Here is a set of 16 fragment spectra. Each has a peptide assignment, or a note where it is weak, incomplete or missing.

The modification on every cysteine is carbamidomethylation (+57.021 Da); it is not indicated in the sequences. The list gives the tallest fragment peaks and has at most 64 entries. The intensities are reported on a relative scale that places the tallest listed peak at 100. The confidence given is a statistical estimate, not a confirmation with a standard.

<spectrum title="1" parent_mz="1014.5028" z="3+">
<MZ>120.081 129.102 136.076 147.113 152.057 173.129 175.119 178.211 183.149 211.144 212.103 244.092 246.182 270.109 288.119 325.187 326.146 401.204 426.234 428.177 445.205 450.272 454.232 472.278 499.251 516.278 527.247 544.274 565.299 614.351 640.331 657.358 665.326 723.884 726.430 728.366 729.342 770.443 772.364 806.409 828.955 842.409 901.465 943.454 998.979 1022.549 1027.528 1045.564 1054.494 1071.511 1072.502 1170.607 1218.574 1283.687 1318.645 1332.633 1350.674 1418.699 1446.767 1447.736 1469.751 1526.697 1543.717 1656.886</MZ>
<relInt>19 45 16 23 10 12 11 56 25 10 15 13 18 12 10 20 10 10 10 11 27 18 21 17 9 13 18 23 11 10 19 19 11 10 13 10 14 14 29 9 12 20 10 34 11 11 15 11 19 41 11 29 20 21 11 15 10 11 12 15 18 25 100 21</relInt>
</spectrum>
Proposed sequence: no peptide assigned
Precursor neutral mass: 3040.487 Da

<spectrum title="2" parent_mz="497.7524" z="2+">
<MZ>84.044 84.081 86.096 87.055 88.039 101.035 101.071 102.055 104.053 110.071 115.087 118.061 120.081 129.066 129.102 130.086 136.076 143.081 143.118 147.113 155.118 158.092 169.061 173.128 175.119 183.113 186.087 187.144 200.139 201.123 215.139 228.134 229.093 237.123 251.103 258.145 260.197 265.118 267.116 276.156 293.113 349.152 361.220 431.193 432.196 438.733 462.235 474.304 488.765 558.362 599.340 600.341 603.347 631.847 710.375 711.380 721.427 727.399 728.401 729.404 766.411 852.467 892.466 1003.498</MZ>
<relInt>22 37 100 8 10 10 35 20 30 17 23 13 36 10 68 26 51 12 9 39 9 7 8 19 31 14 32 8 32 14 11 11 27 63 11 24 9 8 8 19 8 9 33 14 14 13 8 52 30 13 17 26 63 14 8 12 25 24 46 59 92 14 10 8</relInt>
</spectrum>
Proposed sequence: [+42.0106]-GQYEISVR at M+1
Confidence in the match: 85%
Runners-up: [+42.0106]-GQ[+0.9840]YEISVR (prob. 5%)
The extra dalton could be deamidation or an isotope peak.
Modified residues: acetylation on the N-terminus
Monoisotopic mass: 992.4927 Da
Bond coverage: 5 of 7
Precursor neutral mass: 993.490 Da (M+1 peak)
Order not fixed by the main ion series: G1-Q2, S6-V7
Peak assignments for the leading candidate: Imm-E-H2O = 84.04, Imm-L/I = 86.10, Imm-Q = 101.07, Imm-E = 102.06, Imm-Y = 136.08, y1-NH3 = 158.09, y1 = 175.12, y3 = 361.22, y7-H2O^2+ = 438.73, y4 = 474.30, y5 = 603.35, y6 = 766.41

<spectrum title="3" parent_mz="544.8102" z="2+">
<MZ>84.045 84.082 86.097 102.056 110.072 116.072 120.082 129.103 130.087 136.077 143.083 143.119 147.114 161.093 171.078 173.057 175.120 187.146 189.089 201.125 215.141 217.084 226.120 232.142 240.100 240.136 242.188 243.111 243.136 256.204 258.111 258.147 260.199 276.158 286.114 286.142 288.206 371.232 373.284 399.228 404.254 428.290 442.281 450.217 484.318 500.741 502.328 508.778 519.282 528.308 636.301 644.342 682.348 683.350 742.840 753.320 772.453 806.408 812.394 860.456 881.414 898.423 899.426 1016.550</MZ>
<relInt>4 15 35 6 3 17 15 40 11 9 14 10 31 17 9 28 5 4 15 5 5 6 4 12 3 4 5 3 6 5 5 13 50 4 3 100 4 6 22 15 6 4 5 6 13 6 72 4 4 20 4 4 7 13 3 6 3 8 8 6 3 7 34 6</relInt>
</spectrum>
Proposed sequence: KETN[+0.9840]IEILK
Confidence in the match: 85%
Modified residues: deamidation on N4
Monoisotopic mass: 1087.6125 Da
Bond coverage: 5 of 8
Precursor neutral mass: 1087.606 Da
Order not fixed by the main ion series: K1-E2, T3-I5
Peak assignments: Imm-E-H2O = 84.05, Imm-K-NH3 = 84.08, Imm-L/I = 86.10, Imm-E = 102.06, y1-H2O = 129.10, y1-NH3 = 130.09, y1 = 147.11, b2-H2O = 240.14, y2-H2O = 242.19, b2 = 258.15, y2 = 260.20, y3 = 373.28, y4-H2O = 484.32, y4 = 502.33

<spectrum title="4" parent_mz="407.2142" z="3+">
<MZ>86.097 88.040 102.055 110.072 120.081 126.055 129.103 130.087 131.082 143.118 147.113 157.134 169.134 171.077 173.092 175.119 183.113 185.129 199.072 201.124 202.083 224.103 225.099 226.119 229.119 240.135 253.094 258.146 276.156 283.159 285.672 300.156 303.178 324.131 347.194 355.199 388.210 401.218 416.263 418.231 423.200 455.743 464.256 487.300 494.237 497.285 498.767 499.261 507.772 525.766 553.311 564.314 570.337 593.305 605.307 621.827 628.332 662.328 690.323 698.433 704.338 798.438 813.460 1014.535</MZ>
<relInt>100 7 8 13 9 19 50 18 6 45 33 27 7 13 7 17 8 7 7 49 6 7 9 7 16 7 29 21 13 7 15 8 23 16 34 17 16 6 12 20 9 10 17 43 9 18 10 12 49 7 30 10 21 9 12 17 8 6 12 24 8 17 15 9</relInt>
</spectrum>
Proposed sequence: not identified
Precursor neutral mass: 1218.621 Da

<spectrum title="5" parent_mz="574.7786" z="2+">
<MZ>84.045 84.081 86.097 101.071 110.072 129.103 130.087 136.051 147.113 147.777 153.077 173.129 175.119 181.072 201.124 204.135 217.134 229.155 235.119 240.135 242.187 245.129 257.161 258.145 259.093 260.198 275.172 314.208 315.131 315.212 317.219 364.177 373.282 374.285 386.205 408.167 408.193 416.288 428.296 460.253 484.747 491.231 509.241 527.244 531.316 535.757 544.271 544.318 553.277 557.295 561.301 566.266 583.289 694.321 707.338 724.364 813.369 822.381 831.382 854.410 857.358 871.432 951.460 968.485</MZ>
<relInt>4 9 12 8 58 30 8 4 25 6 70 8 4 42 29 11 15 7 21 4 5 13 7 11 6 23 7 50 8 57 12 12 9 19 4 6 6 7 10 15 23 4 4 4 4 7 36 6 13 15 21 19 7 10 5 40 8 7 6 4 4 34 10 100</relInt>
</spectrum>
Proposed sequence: [+42.0106]-HPFYTGQQK at M+1
Confidence in the match: 90%
Modified residues: acetylation on the N-terminus
Monoisotopic mass: 1146.5458 Da
Bond coverage: 7 of 8
Precursor neutral mass: 1147.543 Da (M+1 peak)
Order not fixed by the main ion series: G6-Q7
Peak assignments: Imm-Q-NH3 = 84.05, Imm-K-NH3 = 84.08, Imm-Q = 101.07, Imm-H = 110.07, y1-H2O = 129.10, y1-NH3 = 130.09, y1 = 147.11, y2-H2O = 257.16, y2-NH3 = 258.15, y2 = 275.17, y3-NH3 = 386.21, internal-PFY = 408.19, y4 = 460.25, y8^2+ = 484.75, internal-PFYT = 509.24, y5-NH3 = 544.27, y5 = 561.30, internal-PFYTG = 566.27, internal-PFYTGQ = 694.32, y6-NH3 = 707.34, y6 = 724.36, y7-NH3 = 854.41, y7 = 871.43, y8-NH3 = 951.46, y8 = 968.49

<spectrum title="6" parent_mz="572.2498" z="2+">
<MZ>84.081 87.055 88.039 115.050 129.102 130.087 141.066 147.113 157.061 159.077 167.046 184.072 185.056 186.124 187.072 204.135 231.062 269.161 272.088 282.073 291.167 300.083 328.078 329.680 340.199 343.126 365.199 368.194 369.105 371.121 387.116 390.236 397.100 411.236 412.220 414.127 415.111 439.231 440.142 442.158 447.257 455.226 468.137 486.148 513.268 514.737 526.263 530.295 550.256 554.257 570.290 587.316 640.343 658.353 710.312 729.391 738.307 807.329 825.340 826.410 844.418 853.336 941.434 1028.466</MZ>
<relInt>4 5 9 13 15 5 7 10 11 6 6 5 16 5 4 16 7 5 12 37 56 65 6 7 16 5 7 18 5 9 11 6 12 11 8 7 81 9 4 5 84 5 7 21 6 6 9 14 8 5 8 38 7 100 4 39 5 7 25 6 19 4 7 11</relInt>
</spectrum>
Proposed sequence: unassigned
Precursor neutral mass: 1142.485 Da

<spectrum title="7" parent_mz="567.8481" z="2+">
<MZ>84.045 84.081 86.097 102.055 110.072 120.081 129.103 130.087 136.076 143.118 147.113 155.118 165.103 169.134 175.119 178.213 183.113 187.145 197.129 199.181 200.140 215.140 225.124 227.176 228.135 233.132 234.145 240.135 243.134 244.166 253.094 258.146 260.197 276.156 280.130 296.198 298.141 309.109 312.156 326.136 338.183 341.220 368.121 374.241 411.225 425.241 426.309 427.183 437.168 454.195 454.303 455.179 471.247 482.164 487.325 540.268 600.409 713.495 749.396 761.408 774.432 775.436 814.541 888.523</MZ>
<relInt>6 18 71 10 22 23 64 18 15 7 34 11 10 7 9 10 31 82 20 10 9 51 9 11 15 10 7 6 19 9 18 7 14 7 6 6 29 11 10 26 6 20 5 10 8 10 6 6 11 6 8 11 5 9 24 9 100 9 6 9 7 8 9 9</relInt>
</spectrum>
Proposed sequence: FICILLNIK at M+1
Confidence in the match: 90%
Modified residues: only the fixed ones
Monoisotopic mass: 1132.6678 Da
Bond coverage: 6 of 8
Precursor neutral mass: 1133.682 Da (M+1 peak)
Order not fixed by the main ion series: F1-C3
Peak assignments: Imm-K-NH3 = 84.08, Imm-L/I = 86.10, Imm-F = 120.08, y1-H2O = 129.10, y1-NH3 = 130.09, y1 = 147.11, y4^2+ = 244.17, y2 = 260.20, internal-LLN = 341.22, y3 = 374.24, internal-ILLN = 454.30, y4 = 487.33, y5 = 600.41, y6 = 713.50

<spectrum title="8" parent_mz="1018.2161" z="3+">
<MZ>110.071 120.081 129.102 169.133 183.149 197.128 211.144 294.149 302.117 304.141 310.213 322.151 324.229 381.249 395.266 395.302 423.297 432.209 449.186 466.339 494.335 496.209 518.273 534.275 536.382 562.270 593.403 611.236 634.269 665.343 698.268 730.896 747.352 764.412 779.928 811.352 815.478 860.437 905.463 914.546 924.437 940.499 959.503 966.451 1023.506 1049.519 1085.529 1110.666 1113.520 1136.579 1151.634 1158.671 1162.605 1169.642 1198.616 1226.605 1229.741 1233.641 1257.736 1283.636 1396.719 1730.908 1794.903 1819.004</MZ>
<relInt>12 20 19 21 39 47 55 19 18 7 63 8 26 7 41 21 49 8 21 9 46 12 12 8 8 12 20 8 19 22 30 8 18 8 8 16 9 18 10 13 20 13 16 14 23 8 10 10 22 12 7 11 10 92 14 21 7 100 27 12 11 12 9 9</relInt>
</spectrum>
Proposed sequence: VPLIAVPSHPVFPGM[+15.9949]FIPIVLISDSDM[+15.9949]K at M+1
Confidence in the match: 99%
Modified residues: oxidation on M15 and oxidation on M27
Monoisotopic mass: 3050.6225 Da
Bond coverage: 18 of 27
Precursor neutral mass: 3051.626 Da (M+1 peak)
Order not fixed by the main ion series: V1-P2, P7-H9, P10-V11, P13-M15, F16-I17, S25-D26, M27-K28
Peak assignments: Imm-H = 110.07, Imm-F = 120.08, y1-H2O = 129.10, a2 = 169.13, internal-PL-CO = 183.15, b2 = 197.13, internal-PL = 211.14, y2 = 294.15, internal-PGM[+15.9949] = 302.12, internal-PSH-H2O = 304.14, b3 = 310.21, internal-PSH = 322.15, internal-PLI = 324.23, internal-IAVP = 381.25, internal-PLIA = 395.27, a4 = 395.30, b4 = 423.30, y4-CH4SO = 432.21, internal-FPGM[+15.9949] = 449.19, a5 = 466.34, b5 = 494.34, y4 = 496.21, internal-PSHPV = 518.27, internal-PIVLI = 536.38, internal-PGM[+15.9949]FI = 562.27, b6 = 593.40, y5 = 611.24, y6-CH4SO = 634.27, internal-PSHPVF = 665.34, y6 = 698.27, y7-CH4SO = 747.35, b15^2+ = 779.93, y7 = 811.35, y8-CH4SO = 860.44, b9 = 914.55, y8 = 924.44, y9-CH4SO = 959.50, y9 = 1023.51, b11 = 1110.67, y10 = 1136.58, y11-CH4SO = 1169.64, a12 = 1229.74, y11 = 1233.64, b12 = 1257.74, y16-CH4SO = 1730.91, y16 = 1794.90, b17 = 1819.00

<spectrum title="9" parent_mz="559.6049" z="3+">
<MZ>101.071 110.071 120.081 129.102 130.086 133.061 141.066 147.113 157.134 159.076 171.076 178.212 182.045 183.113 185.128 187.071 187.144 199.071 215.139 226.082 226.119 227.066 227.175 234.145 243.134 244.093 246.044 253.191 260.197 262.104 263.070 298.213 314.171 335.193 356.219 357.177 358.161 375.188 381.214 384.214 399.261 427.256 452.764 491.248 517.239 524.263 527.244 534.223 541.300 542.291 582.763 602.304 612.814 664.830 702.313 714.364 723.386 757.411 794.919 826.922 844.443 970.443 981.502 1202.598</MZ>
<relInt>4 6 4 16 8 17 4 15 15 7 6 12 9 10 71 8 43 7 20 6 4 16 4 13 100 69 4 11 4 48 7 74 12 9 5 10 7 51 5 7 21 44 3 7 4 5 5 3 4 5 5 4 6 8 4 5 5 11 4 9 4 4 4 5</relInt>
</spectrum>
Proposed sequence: ALIEDFW[+15.9949]REEHSK at M+1
Confidence in the match: 90%
Modified residues: oxidation on W7
Monoisotopic mass: 1674.8002 Da
Bond coverage: 6 of 12
Precursor neutral mass: 1675.793 Da (M+1 peak)
Order not fixed by the main ion series: A1-L2, D5-R8, E9-H11
Peak assignments: Imm-H = 110.07, Imm-F = 120.08, y1-H2O = 129.10, y1-NH3 = 130.09, y1 = 147.11, a2 = 157.13, b2 = 185.13, y2 = 234.15, b3 = 298.21, internal-LIE = 356.22, internal-IED = 358.16, a4 = 399.26, b4 = 427.26, b8^2+ = 524.26, y7-NH3 = 970.44

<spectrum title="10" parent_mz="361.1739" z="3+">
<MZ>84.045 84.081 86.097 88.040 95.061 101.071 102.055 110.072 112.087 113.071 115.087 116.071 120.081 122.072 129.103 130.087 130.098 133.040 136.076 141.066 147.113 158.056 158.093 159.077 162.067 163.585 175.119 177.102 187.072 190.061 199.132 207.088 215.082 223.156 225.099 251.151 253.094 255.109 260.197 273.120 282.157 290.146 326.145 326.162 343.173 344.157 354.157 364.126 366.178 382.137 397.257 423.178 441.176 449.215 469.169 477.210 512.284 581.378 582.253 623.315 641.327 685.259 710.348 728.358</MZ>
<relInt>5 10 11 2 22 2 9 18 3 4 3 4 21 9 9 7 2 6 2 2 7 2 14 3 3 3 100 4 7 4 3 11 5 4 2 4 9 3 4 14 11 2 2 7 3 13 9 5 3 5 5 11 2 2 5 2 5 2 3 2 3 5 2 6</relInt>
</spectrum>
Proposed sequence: HEN[+0.9840]STISHR
Confidence in the match: 95%
Modified residues: deamidation on N3
Monoisotopic mass: 1080.4948 Da
Bond coverage: 4 of 8
Precursor neutral mass: 1080.500 Da
Order not fixed by the main ion series: H1-N3, I6-H8
Peak assignments: Imm-E-H2O = 84.05, Imm-L/I = 86.10, Imm-E = 102.06, Imm-H = 110.07, Imm-R-NH3 = 112.09, y1-NH3 = 158.09, y1 = 175.12, b3-H2O = 364.13, b3 = 382.14, a4 = 441.18, b4 = 469.17, y4 = 512.28

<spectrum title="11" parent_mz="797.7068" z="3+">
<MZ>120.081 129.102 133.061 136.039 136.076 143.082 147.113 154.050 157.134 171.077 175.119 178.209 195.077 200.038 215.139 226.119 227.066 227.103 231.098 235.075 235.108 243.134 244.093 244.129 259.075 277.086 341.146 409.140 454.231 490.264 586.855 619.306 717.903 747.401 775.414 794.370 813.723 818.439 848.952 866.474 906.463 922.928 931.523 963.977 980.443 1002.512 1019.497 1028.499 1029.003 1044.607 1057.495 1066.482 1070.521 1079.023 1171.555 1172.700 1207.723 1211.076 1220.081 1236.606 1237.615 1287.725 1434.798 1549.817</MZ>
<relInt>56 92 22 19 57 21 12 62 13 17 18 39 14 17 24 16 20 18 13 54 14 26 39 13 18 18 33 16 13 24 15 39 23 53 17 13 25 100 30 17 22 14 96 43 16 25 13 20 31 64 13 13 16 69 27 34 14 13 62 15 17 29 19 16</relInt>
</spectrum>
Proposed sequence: SM[+15.9949]TEDDFDFDKLLAKEESVR
Confidence in the match: 99%
Modified residues: oxidation on M2
Monoisotopic mass: 2390.0948 Da
Bond coverage: 16 of 19
Precursor neutral mass: 2390.099 Da
Order not fixed by the main ion series: S1-M2, E17-V19
Peak assignments: Imm-F = 120.08, b2-CH4SO = 171.08, y1 = 175.12, internal-TE = 231.10, b2 = 235.08, internal-DK = 244.13, y4 = 490.26, y10^2+ = 586.86, y5 = 619.31, y12^2+ = 717.90, y6 = 747.40, y13^2+ = 775.41, y7 = 818.44, y14^2+ = 848.95, y15^2+ = 906.46, y8 = 931.52, y16^2+ = 963.98, y17-H2O^2+ = 1019.50, y17^2+ = 1028.50, y17^2+ isotope = 1029.00, y9 = 1044.61, y18^2+ = 1079.02, y10 = 1172.70, y11 = 1287.73, y12 = 1434.80, y13 = 1549.82

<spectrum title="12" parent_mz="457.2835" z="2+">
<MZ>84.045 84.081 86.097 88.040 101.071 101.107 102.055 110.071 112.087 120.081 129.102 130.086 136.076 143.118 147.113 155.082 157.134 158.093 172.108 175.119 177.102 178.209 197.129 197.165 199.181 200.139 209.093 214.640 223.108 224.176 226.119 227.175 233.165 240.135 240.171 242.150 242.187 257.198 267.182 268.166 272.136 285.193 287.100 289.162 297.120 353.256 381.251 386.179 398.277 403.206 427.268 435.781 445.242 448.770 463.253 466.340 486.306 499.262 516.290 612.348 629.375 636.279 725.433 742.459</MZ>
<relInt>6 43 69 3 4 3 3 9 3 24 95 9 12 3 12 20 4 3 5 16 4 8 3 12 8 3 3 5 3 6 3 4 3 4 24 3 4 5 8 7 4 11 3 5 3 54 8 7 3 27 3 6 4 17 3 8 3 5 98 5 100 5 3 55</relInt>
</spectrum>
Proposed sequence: unidentified
Precursor neutral mass: 912.552 Da

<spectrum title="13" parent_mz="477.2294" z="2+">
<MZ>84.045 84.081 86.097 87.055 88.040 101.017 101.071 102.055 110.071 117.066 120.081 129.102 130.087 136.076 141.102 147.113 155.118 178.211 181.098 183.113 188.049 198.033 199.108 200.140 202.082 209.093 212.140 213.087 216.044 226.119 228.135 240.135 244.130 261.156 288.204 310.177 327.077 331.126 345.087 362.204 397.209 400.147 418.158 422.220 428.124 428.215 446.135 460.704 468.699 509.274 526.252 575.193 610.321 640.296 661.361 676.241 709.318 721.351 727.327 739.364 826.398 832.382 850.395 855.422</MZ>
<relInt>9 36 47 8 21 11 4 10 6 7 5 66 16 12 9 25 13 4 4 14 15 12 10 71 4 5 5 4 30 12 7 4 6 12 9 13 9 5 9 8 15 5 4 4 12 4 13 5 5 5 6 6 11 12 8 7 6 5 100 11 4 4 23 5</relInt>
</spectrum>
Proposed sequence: no confident match
Precursor neutral mass: 952.444 Da

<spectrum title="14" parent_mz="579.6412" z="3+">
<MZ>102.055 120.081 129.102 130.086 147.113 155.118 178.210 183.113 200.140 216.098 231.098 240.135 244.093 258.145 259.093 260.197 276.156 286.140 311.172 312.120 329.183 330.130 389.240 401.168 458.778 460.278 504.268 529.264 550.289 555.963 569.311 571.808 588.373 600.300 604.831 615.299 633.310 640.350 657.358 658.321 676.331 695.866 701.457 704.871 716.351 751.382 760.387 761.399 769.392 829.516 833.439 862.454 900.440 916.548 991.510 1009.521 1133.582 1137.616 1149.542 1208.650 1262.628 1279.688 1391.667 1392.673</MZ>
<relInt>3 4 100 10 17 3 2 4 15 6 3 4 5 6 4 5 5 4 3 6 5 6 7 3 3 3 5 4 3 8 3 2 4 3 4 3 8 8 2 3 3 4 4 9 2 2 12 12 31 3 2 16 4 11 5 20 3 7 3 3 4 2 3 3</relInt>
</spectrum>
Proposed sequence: KDIQN[+0.9840]AYSDLKAIEK
Confidence in the match: 95%
Modified residues: deamidation on N5
Monoisotopic mass: 1735.8992 Da
Bond coverage: 7 of 14
Precursor neutral mass: 1735.902 Da
Order not fixed by the main ion series: K1-N5, A6-D9
Peak assignments: Imm-E = 102.06, y1-H2O = 129.10, y1-NH3 = 130.09, y1 = 147.11, y2-H2O = 258.15, y2 = 276.16, y3 = 389.24, y4 = 460.28, y10^2+ = 569.31, y5 = 588.37, b5 = 600.30, y6 = 701.46, y10 = 1137.62, b10 = 1149.54

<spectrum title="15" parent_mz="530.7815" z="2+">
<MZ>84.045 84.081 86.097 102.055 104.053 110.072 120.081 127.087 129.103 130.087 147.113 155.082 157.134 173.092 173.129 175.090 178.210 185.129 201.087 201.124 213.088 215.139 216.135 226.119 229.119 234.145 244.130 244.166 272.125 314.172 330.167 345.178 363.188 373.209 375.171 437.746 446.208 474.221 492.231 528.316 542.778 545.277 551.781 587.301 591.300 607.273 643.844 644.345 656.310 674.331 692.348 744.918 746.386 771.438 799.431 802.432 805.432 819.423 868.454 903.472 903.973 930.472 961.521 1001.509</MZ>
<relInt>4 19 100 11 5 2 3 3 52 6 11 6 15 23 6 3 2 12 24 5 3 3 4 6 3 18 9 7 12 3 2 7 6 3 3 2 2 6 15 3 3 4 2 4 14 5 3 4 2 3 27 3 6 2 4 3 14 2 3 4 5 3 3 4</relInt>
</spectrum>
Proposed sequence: [+42.0106]-GRIHLKS[+79.9663]K
Confidence in the match: 90%
Modified residues: acetylation on the N-terminus and phosphorylation on S7
Monoisotopic mass: 1059.5590 Da
Bond coverage: 4 of 7
Precursor neutral mass: 1059.548 Da
Order not fixed by the main ion series: H4-S7
Peak assignments: Imm-K-NH3 = 84.08, Imm-L/I = 86.10, Imm-H = 110.07, y1-H2O = 129.10, y1-NH3 = 130.09, y1 = 147.11, y2-H3PO4 = 216.14, y5-H2O = 674.33, y5 = 692.35, y6 = 805.43, y7 = 961.52

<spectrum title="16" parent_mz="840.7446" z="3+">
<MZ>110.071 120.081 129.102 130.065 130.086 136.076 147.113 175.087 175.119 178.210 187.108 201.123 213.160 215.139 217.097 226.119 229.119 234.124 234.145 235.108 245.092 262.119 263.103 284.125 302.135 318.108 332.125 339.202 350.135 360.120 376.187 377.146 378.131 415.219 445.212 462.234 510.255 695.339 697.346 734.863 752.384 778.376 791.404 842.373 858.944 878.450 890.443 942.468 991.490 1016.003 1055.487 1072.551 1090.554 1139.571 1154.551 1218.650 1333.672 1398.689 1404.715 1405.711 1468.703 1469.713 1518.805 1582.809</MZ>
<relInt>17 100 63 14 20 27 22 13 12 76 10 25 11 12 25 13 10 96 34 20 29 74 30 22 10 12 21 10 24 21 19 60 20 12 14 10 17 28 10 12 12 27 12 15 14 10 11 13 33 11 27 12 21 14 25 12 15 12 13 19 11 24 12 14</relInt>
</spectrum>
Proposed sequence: NFDLFDSVIADKVNVM[+15.9949]GQFESK at M+1
Confidence in the match: 90%
Modified residues: oxidation on M16
Monoisotopic mass: 2518.2050 Da
Bond coverage: 11 of 21
Precursor neutral mass: 2519.212 Da (M+1 peak)
Order not fixed by the main ion series: N1-F2, L4-V8, A10-K12, N14-V15, G17-Q18, F19-E20
Peak assignments: Imm-F = 120.08, y1-H2O = 129.10, y1-NH3 = 130.09, y1 = 147.11, internal-SV = 187.11, internal-DL-CO = 201.12, internal-VI = 213.16, internal-DL = 229.12, a2 = 234.12, y2 = 234.15, internal-FD-CO = 235.11, b2-NH3 = 245.09, b2 = 262.12, internal-FD = 263.10, internal-DSV-H2O = 284.13, internal-DSV = 302.14, internal-FDS-H2O = 332.13, internal-FDS = 350.14, b3-NH3 = 360.12, internal-FDL = 376.19, b3 = 377.15, internal-DSVI = 415.22, y4 = 510.26, y6 = 695.34, y13^2+ = 734.86, y7-CH4SO = 778.38, y14^2+ = 791.40, y7 = 842.37, y9-CH4SO = 991.49, y9 = 1055.49, y10-CH4SO = 1090.55, y10 = 1154.55, y11-CH4SO = 1218.65, y12-CH4SO = 1333.67, y13-CH4SO = 1404.72, y13-CH4SO isotope = 1405.71, y13 = 1468.70, y13 isotope = 1469.71

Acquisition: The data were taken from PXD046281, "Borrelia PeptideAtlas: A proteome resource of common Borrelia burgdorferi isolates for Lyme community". Sample: Borreliella burgdorferi. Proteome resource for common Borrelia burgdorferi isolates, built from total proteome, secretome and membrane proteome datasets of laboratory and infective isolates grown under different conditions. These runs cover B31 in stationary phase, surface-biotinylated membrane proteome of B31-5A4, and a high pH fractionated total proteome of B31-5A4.